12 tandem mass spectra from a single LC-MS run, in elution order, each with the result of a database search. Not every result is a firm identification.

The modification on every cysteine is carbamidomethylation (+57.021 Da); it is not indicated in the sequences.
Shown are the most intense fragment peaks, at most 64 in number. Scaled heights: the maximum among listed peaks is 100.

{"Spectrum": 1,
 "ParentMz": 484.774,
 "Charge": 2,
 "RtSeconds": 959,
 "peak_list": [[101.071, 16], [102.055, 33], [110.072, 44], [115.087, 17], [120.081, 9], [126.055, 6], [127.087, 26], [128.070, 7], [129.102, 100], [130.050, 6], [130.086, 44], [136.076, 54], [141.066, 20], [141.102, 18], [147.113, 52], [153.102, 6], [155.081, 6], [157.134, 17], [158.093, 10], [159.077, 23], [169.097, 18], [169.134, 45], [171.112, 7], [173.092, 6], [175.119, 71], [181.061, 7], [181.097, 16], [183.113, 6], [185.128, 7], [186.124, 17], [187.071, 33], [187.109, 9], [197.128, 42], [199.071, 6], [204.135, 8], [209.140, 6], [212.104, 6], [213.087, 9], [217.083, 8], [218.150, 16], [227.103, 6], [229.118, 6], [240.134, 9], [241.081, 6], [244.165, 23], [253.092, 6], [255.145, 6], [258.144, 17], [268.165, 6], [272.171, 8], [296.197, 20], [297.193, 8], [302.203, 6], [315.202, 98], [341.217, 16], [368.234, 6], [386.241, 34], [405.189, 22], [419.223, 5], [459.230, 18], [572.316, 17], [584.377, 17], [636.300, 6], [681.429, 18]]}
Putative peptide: ADTPVVAPAK, 98%
Calculated mass: 967.5338 Da; Matched intensity: 40%; Source protein: SAP domain-containing protein (PHATRDRAFT_48676, B7G829); Location: 341-350
Peak identities: 129.10 = y1-H2O | 130.09 = y1-NH3 | 147.11 = y1 | 159.08 = a2 | 187.07 = b2 | 218.15 = y2 | 240.13 = APA internal | 268.17 = VAP internal | 296.20 = PVV internal | 297.19 = y3-H2O | 315.20 = y3 | 341.22 = y7^2 | 386.24 = y4 | 584.38 = y6 | 681.43 = y7

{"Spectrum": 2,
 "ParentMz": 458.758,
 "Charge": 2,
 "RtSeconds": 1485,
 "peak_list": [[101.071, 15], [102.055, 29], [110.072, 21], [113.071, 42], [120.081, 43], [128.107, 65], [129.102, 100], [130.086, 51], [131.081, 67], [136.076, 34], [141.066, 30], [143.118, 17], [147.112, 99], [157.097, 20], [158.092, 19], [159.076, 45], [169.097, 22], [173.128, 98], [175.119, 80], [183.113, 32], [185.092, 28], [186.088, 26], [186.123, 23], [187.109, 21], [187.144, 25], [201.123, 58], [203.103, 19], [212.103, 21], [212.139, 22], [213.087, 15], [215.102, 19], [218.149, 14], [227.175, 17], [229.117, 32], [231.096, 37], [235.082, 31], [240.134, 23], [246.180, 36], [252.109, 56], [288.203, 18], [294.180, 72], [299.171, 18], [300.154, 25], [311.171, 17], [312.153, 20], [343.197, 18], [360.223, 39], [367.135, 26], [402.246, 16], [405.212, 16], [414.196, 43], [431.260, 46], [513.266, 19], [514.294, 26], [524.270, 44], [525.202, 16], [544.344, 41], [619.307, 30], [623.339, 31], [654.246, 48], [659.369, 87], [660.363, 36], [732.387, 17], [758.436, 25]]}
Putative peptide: GTVDLANVK, 99%
Calculated mass: 915.5025 Da; Matched intensity: 35%; Source protein: Electron transfer flavoprotein subunit beta (PTTT1_LOCUS5012, A0A8J9SYP2); Location: 22-30
Peak identities: 129.10 = y1-H2O | 130.09 = y1-NH3 | 131.08 = a2 | 141.07 = b2-H2O | 147.11 = y1 | 159.08 = b2 | 240.13 = b3-H2O | 246.18 = y2 | 299.17 = LAN internal | 300.15 = DLA internal | 343.20 = y3-NH3 | 360.22 = y3 | 414.20 = DLAN internal | 431.26 = y4 | 544.34 = y5 | 659.37 = y6 | 758.44 = y7
Further peaks fit a co-eluting peptide: NHDTGEVVTEFK, charge 3, m/z 459.22; its peaks: 252.11 = b2 | 294.18 = y2 | 367.14 = b3 | 524.27 = y4 | 525.20 = b5 | 623.34 = y5 | 654.25 = b6

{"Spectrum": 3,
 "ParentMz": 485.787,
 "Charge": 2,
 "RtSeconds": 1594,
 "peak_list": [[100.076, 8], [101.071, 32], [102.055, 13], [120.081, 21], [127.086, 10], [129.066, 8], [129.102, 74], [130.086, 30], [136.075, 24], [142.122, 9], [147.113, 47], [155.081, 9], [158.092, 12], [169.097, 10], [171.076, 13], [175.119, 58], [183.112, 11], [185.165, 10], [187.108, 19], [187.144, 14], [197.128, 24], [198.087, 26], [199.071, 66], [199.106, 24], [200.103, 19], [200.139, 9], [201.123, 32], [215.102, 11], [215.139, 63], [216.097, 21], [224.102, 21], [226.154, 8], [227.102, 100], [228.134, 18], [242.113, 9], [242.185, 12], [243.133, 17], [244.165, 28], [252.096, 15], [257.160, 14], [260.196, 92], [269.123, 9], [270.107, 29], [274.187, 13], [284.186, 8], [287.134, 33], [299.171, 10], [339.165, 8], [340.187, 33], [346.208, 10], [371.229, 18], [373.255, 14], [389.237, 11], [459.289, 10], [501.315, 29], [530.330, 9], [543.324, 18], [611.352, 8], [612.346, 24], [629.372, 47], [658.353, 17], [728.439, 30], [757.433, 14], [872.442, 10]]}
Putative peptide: ELVQQVVR, 95%
Calculated mass: 969.5607 Da; Matched intensity: 25%; Source protein: P-loop containing nucleoside triphosphate hydrolase protein (PHATRDRAFT_45898, B7FZ31); Location: 183-190
Peak identities: 101.07 = immonium Q | 102.06 = a1 | 158.09 = y1-NH3 | 175.12 = y1 | 215.14 = a2 | 243.13 = b2 | 257.16 = y2-NH3 | 274.19 = y2 | 373.26 = y3 | 501.32 = y4 | 612.35 = y5-NH3 | 629.37 = y5 | 728.44 = y6

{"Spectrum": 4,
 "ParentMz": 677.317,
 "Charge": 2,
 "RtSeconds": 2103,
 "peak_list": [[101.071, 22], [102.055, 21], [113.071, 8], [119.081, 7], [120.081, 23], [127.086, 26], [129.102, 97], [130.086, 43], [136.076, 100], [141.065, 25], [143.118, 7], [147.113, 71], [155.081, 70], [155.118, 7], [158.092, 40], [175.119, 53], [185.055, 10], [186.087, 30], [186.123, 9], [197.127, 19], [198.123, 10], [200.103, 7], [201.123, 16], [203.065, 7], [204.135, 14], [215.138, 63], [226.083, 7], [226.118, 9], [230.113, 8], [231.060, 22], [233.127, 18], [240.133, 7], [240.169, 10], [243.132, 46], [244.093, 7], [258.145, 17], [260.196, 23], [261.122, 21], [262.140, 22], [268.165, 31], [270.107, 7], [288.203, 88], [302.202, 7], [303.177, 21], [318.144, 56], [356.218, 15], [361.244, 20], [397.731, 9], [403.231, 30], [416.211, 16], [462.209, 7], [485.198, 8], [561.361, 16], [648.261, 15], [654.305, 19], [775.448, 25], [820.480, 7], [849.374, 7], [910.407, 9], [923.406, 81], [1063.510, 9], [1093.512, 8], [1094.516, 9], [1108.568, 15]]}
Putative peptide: YPGLPGDSQYEK, 70%
Peak identities: 101.07 = immonium Q | 102.06 = immonium E | 129.10 = y1-H2O | 130.09 = y1-NH3 | 136.08 = immonium Y | 147.11 = y1 | 233.13 = a2 | 258.15 = y2-H2O | 261.12 = b2 | 268.17 = PGL internal | 270.11 = PGD internal | 318.14 = b3 | 462.21 = y8^2 | 485.20 = PGDSQ internal | 648.26 = PGDSQY internal | 654.31 = y5 | 923.41 = y8 | 1093.51 = y10 | 1094.52 = y10 M+1

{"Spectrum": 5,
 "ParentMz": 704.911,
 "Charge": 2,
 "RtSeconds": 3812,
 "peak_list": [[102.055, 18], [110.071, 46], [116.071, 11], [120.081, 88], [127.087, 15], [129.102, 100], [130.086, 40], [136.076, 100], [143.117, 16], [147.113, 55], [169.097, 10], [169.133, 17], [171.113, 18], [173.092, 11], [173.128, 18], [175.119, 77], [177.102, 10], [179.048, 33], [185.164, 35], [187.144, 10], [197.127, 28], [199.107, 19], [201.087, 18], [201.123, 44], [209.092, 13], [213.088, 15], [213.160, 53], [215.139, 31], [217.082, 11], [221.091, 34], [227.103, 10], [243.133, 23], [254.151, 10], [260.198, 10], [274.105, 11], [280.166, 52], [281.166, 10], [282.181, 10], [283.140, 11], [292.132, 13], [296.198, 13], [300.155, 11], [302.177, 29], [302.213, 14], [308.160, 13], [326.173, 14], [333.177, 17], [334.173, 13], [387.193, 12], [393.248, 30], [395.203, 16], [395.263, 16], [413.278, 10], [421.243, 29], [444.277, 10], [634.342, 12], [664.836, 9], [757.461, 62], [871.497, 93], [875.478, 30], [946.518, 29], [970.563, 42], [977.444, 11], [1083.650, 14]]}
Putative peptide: EPVLVNPTVTLAR, 95%
Calculated mass: 1407.8086 Da; Matched intensity: 24%; Source protein: GCK domain-containing protein (PHATRDRAFT_48984, B7G939); Location: 243-255
Peak identities: 102.06 = a1 | 175.12 = y1 | 199.11 = a2 | 209.09 = b2-H2O | 227.10 = b2 | 308.16 = b3-H2O | 326.17 = b3 | 421.24 = b4-H2O | 757.46 = y7 | 871.50 = y8 | 970.56 = y9 | 1083.65 = y10

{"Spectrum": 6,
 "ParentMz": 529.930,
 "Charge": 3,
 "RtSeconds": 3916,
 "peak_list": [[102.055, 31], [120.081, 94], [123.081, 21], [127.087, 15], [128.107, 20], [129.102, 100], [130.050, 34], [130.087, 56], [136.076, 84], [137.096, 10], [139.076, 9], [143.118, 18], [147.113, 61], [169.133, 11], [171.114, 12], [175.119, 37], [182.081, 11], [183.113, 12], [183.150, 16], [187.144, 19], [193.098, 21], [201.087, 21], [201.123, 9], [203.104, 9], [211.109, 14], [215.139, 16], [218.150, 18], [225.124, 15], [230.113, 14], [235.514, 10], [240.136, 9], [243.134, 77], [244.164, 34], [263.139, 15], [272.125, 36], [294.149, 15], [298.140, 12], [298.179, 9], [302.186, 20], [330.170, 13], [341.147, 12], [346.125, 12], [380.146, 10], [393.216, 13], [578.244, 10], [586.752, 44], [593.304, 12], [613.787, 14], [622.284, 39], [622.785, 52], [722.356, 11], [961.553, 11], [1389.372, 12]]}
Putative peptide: no confident match

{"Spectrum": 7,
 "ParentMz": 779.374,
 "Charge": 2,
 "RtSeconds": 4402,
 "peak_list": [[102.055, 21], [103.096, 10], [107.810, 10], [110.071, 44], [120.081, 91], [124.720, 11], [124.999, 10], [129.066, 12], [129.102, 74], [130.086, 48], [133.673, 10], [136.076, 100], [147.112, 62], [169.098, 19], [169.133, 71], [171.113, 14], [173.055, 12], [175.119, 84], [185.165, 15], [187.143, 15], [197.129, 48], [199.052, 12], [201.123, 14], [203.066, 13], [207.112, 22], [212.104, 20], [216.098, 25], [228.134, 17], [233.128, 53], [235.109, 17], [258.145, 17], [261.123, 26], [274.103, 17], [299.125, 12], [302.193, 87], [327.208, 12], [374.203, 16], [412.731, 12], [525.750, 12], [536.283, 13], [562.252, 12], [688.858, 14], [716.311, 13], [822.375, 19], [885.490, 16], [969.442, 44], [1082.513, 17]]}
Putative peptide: TNPYLFNGDFVDR, 90%
Calculated mass: 1556.7260 Da; Matched intensity: 28%; Source protein: Serine/threonine-protein phosphatase T (PTTT1_LOCUS2572, A0A8J9RZD4); Location: 278-290
Peak identities: 120.08 = immonium F | 136.08 = immonium Y | 175.12 = y1 | 216.10 = b2 | 536.28 = y4 | 822.38 = y7 | 969.44 = y8

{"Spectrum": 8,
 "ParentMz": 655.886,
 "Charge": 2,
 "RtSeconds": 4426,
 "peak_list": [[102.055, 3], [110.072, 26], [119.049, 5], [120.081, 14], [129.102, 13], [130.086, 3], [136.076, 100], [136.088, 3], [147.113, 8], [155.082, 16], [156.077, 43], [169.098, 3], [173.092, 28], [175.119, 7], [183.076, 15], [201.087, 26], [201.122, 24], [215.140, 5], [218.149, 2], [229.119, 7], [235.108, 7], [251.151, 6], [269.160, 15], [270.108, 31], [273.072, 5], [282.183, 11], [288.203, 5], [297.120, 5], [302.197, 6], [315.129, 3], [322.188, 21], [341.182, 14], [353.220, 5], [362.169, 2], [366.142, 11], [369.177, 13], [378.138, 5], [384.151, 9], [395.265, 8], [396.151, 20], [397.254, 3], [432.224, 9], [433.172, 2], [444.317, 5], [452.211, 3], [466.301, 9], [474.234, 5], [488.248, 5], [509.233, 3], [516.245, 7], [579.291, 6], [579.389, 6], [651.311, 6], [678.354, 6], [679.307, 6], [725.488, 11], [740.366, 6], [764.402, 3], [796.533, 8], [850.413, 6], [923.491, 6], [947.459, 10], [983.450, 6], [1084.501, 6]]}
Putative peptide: EANSIAPALLLAK, 95%
Calculated mass: 1309.7606 Da; Matched intensity: 28%; Source protein: Serine/threonine protein phosphatase 2A regulatory subunit (PTTT1_LOCUS55656, A0A8J9SHK1); Location: 410-422
Peak identities: 102.06 = a1 | 129.10 = y1-H2O | 130.09 = y1-NH3 | 147.11 = y1 | 173.09 = a2 | 183.08 = b2-H2O | 201.09 = b2 | 201.12 = y2-NH3 | 218.15 = y2 | 282.18 = IAP internal | 297.12 = b3-H2O | 315.13 = b3 | 353.22 = IAPA internal | 384.15 = b4-H2O | 395.27 = PALL internal | 444.32 = y4 | 579.39 = PALLLA internal | 725.49 = y7 | 796.53 = y8

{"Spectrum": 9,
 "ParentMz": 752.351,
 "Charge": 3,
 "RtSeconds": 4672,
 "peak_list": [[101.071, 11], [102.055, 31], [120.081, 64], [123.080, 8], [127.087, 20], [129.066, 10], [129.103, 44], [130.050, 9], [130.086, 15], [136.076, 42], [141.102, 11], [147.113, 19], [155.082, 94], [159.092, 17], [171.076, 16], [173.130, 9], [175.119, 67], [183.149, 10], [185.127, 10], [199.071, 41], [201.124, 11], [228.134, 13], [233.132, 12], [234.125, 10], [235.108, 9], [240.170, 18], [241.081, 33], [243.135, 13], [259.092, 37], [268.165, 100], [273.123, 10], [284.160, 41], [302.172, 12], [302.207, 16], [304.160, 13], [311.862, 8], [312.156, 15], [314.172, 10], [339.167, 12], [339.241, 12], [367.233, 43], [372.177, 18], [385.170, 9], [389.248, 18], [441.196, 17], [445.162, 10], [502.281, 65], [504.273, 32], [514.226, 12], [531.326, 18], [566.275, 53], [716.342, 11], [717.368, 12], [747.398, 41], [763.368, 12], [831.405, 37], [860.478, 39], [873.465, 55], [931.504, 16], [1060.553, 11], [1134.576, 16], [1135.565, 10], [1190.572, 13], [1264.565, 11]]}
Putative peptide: no peptide assigned

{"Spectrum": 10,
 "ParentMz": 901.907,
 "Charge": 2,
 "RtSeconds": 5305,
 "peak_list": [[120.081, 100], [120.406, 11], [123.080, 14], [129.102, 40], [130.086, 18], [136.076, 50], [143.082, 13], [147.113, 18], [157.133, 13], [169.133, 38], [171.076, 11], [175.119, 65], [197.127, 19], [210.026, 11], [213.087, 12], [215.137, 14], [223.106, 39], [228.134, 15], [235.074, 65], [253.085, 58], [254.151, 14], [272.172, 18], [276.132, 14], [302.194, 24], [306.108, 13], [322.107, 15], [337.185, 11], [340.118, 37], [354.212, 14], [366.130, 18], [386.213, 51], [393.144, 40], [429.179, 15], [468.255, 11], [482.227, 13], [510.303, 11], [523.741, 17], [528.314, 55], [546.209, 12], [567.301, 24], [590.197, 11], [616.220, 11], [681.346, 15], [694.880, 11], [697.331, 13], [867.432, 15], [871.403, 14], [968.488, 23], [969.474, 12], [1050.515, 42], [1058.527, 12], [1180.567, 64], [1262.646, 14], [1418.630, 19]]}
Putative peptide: none found

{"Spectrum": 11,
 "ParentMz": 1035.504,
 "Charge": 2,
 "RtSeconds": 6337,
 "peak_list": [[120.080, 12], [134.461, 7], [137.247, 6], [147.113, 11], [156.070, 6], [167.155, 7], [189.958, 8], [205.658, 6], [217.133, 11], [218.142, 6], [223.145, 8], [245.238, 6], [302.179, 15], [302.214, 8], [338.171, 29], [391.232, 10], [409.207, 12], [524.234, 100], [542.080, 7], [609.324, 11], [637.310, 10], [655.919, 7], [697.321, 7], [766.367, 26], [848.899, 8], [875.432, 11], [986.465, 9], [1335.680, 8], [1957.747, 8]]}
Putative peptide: unassigned

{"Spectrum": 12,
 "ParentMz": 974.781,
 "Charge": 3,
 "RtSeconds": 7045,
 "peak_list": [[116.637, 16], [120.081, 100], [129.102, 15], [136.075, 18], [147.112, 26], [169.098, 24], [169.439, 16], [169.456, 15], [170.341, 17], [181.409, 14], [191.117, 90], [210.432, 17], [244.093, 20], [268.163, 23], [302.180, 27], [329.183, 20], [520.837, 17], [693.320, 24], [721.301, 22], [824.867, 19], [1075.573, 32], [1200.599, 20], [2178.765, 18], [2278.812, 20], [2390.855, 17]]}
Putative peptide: unassigned

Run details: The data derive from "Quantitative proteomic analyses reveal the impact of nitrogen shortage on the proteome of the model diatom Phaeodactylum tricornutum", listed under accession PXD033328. Source organism: Phaeodactylum tricornutum. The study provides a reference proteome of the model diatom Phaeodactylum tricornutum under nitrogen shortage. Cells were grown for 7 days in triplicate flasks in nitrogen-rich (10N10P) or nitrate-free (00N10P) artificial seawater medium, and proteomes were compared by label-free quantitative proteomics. 20 µg protein stacked in NuPAGE gel, in-gel trypsin digestion, tip-based strong cation exchange into 4 fractions, C18 desalting; nanoLC (Reprosil C18, 140 min gradient) on Q Exactive HF, data-dependent MS/MS. Conditions of this sample: strain: Pt1 CCMP2561; material: cells; time: 7 days. Protease: trypsin. Data were collected with HCD fragmentation on Q Exactive HF.